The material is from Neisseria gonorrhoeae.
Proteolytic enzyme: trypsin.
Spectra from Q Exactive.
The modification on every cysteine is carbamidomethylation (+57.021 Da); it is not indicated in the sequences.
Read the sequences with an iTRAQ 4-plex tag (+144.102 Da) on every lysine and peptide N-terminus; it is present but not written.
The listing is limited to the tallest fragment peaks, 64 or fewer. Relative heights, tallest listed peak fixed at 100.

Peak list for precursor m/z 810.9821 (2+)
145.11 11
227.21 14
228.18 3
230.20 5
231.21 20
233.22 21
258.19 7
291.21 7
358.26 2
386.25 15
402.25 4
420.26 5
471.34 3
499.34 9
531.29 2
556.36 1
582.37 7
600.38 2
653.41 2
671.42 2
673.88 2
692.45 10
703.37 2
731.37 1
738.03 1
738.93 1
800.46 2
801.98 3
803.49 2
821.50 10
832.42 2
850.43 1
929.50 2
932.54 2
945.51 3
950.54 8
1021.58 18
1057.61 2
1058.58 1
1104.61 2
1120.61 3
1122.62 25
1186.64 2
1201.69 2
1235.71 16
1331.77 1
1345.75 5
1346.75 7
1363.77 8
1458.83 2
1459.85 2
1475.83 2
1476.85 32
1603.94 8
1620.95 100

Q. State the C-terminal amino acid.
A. It is lysine (K).

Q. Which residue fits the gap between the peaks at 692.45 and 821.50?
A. It works out to 129.05, which fits glutamate (E) (residue mass 129.04).

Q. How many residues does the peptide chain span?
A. The peptide is 10 residues long.

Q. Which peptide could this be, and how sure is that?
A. LQLTAEEKEK (prob. 99%)

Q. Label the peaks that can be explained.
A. 145.11: tag ion; 230.20: a1; 258.19: b1; 291.21: y1; 358.26: a2; 386.25: b2; 402.25: y2-H2O; 420.26: y2; 471.34: a3; 499.34: b3; 531.29: EEK internal; 582.37: b4-H2O; 600.38: b4; 653.41: b5-H2O; 671.42: b5; 692.45: y3; 800.46: b6; 801.98: prec-H2O^2+; 803.49: y4-H2O; 821.50: y4; 929.50: b7; 950.54: y5; 1021.58: y6; 1104.61: y7-H2O; 1122.62: y7; 1235.71: y8; 1345.75: y9-H2O; 1346.75: y9-NH3; 1363.77: y9; 1620.95: prec

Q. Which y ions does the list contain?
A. y1, y2, y3, y4, y5, y6, y7, y8 and y9.

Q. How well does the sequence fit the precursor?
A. The mass error is +2.3 ppm, as the calculated m/z is 810.9803.

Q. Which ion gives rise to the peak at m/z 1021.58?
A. Ion y6 is the peak at m/z 1021.58: the last 6 residues (AEEKEK), charge 1+.

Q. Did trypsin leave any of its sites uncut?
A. Number missed: 1, directly after K8.